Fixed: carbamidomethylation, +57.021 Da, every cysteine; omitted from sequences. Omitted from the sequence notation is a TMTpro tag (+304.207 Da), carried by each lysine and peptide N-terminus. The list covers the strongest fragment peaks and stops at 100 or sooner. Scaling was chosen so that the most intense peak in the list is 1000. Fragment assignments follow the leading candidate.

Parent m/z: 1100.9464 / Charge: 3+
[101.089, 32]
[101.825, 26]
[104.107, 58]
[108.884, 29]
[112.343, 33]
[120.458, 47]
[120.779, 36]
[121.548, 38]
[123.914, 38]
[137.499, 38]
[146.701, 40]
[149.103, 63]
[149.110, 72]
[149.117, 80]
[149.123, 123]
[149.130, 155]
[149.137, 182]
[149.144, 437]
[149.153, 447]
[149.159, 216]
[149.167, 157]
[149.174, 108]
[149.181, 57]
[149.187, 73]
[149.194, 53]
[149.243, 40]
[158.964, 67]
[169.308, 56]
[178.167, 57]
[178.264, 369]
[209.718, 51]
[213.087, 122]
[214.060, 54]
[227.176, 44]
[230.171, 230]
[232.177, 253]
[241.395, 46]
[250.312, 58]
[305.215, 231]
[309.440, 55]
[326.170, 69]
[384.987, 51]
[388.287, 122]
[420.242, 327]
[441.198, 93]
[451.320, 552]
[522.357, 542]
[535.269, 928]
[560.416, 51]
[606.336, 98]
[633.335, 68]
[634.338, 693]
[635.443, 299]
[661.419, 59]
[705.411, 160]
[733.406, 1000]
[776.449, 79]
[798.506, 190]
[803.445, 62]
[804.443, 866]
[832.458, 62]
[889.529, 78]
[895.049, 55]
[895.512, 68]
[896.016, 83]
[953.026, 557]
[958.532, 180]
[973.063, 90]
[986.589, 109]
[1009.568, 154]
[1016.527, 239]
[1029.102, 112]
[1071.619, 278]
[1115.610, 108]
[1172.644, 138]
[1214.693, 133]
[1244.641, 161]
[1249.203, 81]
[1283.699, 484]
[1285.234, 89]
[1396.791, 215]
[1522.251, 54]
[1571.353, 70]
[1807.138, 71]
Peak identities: [(451.320, "y1 +K"), (522.357, "y2 +A"), (635.443, "y3 +L"), (798.506, "y4 +Y"), (958.532, "y5 +C"), (1071.619, "y6 +L"), (1283.699, "y8 +PD"), (1396.791, "y9 +L"), (1029.102, "y12++ +LKD"), (1249.203, "y16++"), (420.242, "b1 +D"), (535.269, "b2 +D"), (634.338, "b3 +V"), (733.406, "b4 +V"), (804.443, "b5 +A"), (1016.527, "b7 +PD"), (1244.641, "b9 +LD"), (895.512, "b11++ +LK"), (953.026, "b12++ +D"), (1009.568, "b13++ +L"), (1115.610, "b15++ +PD"), (606.336, "a3"), (705.411, "a4"), (776.449, "a5"), (213.087, "internal PD"), (326.170, "internal PDL"), (441.198, "internal PDLD"), (661.419, "internal DLK"), (986.589, "internal PDLDLK"), (305.215, "intact tag"), (896.016, "b11++ M+1")]
Best candidate: DDVVAPDLDLKDLPDLCYLAK [0.99]
Calculated mass: 3299.8145 Da | Mass error: +0.9 ppm | Explained intensity: 64% | Bonds covered: 16 of 20 | Precursor neutral mass: 3299.817 Da | Residues whose order the peaks leave open: P6-D7, L8-D9, L10-K11, P14-D15

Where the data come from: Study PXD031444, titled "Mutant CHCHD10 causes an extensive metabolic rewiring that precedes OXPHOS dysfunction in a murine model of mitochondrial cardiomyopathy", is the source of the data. Sample species: Mus musculus. Cleavage enzyme: trypsin. Spectra were recorded on Orbitrap Fusion Lumos using HCD fragmentation.